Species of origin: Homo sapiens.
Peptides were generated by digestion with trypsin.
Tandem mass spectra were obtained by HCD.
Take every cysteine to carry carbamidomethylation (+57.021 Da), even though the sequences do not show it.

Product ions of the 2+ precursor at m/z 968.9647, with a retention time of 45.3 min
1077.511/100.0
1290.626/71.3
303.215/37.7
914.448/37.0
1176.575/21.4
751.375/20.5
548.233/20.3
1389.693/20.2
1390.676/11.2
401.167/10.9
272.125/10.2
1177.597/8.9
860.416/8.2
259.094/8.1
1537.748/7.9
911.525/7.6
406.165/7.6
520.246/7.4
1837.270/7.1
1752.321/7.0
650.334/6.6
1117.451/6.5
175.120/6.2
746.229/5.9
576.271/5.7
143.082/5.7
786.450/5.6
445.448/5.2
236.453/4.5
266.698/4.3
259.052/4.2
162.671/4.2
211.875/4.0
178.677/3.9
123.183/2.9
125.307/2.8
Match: AAEEFVNVYYTTMDKR (99%)
Precursor error: +5.8 ppm; Intensity explained: 79%; Protein: NTF2-related export protein 1 (NXT1, Q9UKK6); Taxon: Homo sapiens; Precursor neutral mass: 1935.915 Da; Stretches of unproven order: T12-D14
Assigned peaks: 175.120 y1, 303.215 y2, 650.334 y5, 751.375 y6, 914.448 y7, 1077.511 y8, 1176.575 y9, 1290.626 y10, 1389.693 y11, 143.082 b2, 272.125 b3, 401.167 b4, 548.233 b5, 860.416 b8, 520.246 a5, 259.094 internal EE, 406.165 internal EEF